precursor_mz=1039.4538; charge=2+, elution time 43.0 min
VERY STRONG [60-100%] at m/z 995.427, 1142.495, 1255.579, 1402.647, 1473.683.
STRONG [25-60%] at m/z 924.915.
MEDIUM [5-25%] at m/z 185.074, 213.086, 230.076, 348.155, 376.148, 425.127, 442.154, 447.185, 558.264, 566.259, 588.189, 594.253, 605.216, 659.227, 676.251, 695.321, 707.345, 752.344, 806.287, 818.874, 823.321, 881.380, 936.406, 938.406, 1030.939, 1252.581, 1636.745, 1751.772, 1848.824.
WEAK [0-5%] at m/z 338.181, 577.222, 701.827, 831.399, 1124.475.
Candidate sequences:
1) DNPDYAFLFGGEGHGYYR [99%]
Mods: none
Theoretical neutral mass: 2076.8966 Da
From protein: SUPPRESSOR-OF-WHITE-APRICOT/SURP RNA-binding domain containing protein 1 (SWAP1, O49570)
Species: Arabidopsis thaliana
Explained peaks: internal-PD = 213.086 | b2 = 230.076 | y2 = 338.181 | internal-PDY = 376.148 | b4-NH3 = 425.127 | b4 = 442.154 | internal-PDYA = 447.185 | y4 = 558.264 | a5 = 577.222 | b5-NH3 = 588.189 | internal-PDYAF = 594.253 | b5 = 605.216 | b6-NH3 = 659.227 | b6 = 676.251 | y5 = 695.321 | y12++ = 701.827 | y6 = 752.344 | b7-NH3 = 806.287 | y14++ = 818.874 | b7 = 823.321 | y7 = 881.380 | y16++ = 924.915 | b8 = 936.406 | y8 = 938.406 | y9 = 995.427 | prec-NH3++ = 1030.939 | y10-H2O = 1124.475 | y10 = 1142.495 | y11 = 1255.579 | y12 = 1402.647 | y13 = 1473.683 | y14 = 1636.745 | y15 = 1751.772 | y16 = 1848.824

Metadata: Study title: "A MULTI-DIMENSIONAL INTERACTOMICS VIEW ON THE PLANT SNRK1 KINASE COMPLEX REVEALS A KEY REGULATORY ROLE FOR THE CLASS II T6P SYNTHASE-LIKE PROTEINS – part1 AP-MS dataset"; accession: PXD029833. The specimen is from Arabidopsis thaliana. Cleavage enzyme: trypsin.